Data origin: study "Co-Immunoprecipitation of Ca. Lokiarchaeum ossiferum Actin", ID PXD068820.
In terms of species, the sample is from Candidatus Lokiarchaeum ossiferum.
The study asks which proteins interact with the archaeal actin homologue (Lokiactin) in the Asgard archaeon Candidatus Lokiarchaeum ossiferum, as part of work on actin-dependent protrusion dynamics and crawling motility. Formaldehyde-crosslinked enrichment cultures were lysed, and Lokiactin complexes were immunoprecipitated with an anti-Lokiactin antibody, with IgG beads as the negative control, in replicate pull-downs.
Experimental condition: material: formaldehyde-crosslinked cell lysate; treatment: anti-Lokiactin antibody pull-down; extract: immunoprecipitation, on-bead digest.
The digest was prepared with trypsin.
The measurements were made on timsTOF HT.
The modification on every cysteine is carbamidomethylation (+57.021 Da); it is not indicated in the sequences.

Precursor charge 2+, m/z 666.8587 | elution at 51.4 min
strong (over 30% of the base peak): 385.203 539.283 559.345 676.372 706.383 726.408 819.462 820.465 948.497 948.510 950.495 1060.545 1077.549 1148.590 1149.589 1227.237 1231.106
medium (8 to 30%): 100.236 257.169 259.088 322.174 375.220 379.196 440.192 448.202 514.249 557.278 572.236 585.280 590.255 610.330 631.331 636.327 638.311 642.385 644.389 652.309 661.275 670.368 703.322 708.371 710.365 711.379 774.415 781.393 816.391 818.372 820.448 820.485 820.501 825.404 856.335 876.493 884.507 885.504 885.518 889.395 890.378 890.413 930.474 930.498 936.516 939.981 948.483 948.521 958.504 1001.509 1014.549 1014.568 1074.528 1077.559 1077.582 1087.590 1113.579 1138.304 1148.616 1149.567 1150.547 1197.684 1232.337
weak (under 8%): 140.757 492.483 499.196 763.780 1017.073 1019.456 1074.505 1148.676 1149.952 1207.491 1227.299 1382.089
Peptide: ALAEELM(ox)ALDIK [99%]
Molecular formula: C58H101N13O20S
Calculated mass: 1331.7007 Da
Share of listed intensity explained: 26%
Backbone bonds with an ion: 8 of 11
Residues the ladder does not order: A8-L9, D10-K12
Ions assigned: 375.22: y3, 385.20: b4, 514.25: b5, 539.28: y9++, 559.35: y5, 631.33: y11++, 642.39: y6-CH4SO, 706.38: y6, 819.46: y7, 884.51: y8-CH4SO, 930.50: y8-H2O, 948.51: y8, 958.50: b9, 1077.55: y9, 1148.59: y10